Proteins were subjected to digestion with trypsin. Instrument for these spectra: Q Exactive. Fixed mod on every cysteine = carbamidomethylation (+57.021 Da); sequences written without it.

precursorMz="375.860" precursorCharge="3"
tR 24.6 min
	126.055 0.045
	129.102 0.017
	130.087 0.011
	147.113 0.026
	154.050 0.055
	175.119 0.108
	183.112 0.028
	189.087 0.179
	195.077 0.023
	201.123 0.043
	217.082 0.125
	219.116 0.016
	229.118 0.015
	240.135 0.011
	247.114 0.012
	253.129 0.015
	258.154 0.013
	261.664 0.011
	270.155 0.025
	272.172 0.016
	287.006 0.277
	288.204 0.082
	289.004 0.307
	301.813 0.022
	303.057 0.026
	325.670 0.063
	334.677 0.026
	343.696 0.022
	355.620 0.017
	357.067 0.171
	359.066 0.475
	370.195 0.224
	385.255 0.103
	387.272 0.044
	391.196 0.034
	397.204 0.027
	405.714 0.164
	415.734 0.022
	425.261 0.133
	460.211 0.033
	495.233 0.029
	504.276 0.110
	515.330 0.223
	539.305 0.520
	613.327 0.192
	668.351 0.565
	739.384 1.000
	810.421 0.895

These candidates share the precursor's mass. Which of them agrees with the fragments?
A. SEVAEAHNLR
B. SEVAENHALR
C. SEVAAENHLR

SEVAAENHLR, choice C. Looking at matched b and y ions, we get 9 for A, 7 for B and 12 for C.

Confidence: 99%
Explained peaks: 175.119 is y1, 189.087 is a2, 201.123 is int EV-CO, 217.082 is b2, 229.118 is int EV, 270.155 is y4^2, 288.204 is y2, 325.670 is y5-H2O^2, 334.677 is y5^2, 370.195 is y6^2, 397.204 is y7-NH3^2, 405.714 is y7^2, 425.261 is y3, 539.305 is y4, 668.351 is y5, 739.384 is y6, 810.421 is y7